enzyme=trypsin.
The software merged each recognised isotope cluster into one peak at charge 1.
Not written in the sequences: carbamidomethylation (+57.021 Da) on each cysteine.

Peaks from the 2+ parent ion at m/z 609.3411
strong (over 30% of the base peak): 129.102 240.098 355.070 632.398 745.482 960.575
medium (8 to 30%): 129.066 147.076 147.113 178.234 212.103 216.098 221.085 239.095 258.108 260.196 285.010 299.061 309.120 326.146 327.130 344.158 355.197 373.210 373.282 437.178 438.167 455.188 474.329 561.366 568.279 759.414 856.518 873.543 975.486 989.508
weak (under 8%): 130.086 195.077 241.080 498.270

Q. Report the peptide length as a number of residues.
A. The peptide is 11 residues long.

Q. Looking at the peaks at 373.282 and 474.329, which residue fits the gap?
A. Taking the difference yields 101.047, in agreement with threonine (T), residue mass 101.048.

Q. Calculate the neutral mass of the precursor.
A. Using (m/z − 1.00728) × 2, the mass is 1216.668 Da.

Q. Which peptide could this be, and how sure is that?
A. EQSQIASTIIK
Reliability: 99%
Runners-up: n/a

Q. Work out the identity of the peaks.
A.
mz,ion
129.102,y1-H2O
130.086,y1-NH3
147.113,y1
216.098,int. QS
240.098,b2-H2O
241.080,b2-NH3
258.108,b2
260.196,y2
326.146,int. QSQ-H2O
327.130,b3-H2O
344.158,int. QSQ
373.210,int. IAST
373.282,y3
455.188,b4-H2O
474.329,y4
561.366,y5
568.279,b5-H2O
632.398,y6
745.482,y7
856.518,y8-NH3
873.543,y8
960.575,y9

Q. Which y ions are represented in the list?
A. y1, y2, y3, y4, y5, y6, y7, y8 and y9.

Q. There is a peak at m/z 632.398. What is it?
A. That's y6 at m/z 632.398, in other words the last 6 residues (ASTIIK), charge 1+.

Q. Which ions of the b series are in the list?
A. b2.

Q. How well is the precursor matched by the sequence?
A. From the calculated m/z, 609.3404, an error of +1.1 ppm follows.